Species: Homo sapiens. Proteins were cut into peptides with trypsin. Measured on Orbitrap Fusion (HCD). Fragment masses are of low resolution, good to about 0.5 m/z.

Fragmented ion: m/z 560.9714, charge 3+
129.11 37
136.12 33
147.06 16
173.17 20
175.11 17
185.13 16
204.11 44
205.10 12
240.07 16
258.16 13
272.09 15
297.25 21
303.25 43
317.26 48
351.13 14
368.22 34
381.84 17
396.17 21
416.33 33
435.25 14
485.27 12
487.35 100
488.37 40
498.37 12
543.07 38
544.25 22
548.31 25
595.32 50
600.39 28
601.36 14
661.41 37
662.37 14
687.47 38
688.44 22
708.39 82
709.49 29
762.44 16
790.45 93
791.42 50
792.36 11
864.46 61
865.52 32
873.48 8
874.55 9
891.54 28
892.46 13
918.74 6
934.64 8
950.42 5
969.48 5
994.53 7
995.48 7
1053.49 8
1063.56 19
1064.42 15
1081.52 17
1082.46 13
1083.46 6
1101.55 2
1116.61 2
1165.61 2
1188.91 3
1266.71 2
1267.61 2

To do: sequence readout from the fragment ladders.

Charge 3+ and m/z 560.9714 put the neutral mass of the precursor at 1679.892 Da.

y ions read from the C-terminal end; the starting point is water plus a proton (19.018):
y1 147.06: +128.04 = K/Q
y2 204.11: +57.05 = G
y3 303.25: +99.14 = V
y4 416.33: +113.08 = L/I
y5 487.35: +71.02 = A
y6 600.39: +113.04 = L/I
y7 687.47: +87.08 = S
Step from the final y ion to the whole peptide (MH+): 993.43 = a gap, left open

With a proton (1.007) as the starting point, the b ladder from the N-terminus reads:
b(n) 435.25: +434.24 = a gap, left open
b(n) 548.31: +113.06 = L/I
b(n) 661.41: +113.10 = L/I
b(n) 994.53: +333.12 = a gap, perhaps F + W, or M(+15.99) + W
b(n) 1081.52: +86.99 = S

Result: [434.24]LL[333.12]SLALVG(K/Q), incomplete where a mass is shown. Leu and Ile weigh the same, so both are written L.

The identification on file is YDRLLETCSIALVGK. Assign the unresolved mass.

YDR weighs 434.191, for the gap of 434.24.
ETC weighs 333.099, for the gap of 333.12.
The peptide's calculated mass is 1679.892 Da.

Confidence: very strong, 99%
What each peak is: y1-H2O at 129.11, imm. Y at 136.12, y1 at 147.06, y2 at 204.11, y3 at 303.25, y8(2+) or b6(2+) at 396.17, y4 at 416.33, b3 at 435.25, y5 at 487.35, y5 13C at 488.37, b4 at 548.31, y6 at 600.39, y6 13C at 601.36, b5 at 661.41, b5 13C at 662.37, y7 at 687.47, y7 13C at 688.44, a6 at 762.44, y8 or b6 at 790.45, y9 or b7 at 891.54, b8 at 994.53, a9 at 1053.49, b9-H2O at 1063.56, b9-H2O 13C at 1064.42, b9 at 1081.52, b9 13C at 1082.46